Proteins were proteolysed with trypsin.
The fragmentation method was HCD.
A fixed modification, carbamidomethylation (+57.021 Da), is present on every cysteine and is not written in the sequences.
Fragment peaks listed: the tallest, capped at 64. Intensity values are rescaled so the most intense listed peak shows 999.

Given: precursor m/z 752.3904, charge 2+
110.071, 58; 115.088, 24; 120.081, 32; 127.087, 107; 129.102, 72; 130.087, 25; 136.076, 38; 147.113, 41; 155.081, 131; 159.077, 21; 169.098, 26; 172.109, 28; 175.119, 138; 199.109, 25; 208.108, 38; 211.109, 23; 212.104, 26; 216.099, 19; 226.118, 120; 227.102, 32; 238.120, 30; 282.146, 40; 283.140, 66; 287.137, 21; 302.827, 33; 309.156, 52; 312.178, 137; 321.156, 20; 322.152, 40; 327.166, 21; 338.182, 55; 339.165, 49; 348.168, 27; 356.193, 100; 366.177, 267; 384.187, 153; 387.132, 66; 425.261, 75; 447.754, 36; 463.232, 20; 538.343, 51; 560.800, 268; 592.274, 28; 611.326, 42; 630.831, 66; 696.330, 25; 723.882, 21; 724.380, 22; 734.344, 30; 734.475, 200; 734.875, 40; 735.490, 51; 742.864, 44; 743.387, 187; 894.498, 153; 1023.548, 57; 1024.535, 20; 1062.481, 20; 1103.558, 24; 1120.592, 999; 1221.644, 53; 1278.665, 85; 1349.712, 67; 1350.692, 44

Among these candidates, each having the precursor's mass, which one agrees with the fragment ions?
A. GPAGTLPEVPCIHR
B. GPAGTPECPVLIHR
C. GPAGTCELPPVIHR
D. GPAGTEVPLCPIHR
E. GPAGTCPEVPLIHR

B; GPAGTPECPVLIHR. Matched b and y fragment ions: 14 for A, 19 for B, 14 for C, 14 for D and 16 for E.

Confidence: high
Matched peaks:
ion	m/z
y1 +R	175.119
y2 +H	312.178
y3 +I	425.261
y4 +L	538.343
y6 +PV	734.475
y7 +C	894.498
y7++	447.754
y8 +E	1023.548
y9 +P	1120.592
y9++	560.800
y10 +T	1221.644
y10++	611.326
y11 +G	1278.665
y12 +A	1349.712
y13++ +P	723.882
b2 +GP	155.081
b3 +A	226.118
b4 +G	283.140
b5 +T	384.187
y9-NH3	1103.558
y11-H2O++	630.831
b3-H2O	208.108
b5-H2O	366.177
b6-H2O	463.232
b7-H2O	592.274
a2	127.087
a5	356.193
precursor-H2O++	743.387
GT internal	159.077
PA internal	169.098
TP internal	199.109
PE internal	227.102
PAGT internal	327.166
PEC internal	387.132
imm H	110.071
y13++ M+1	724.380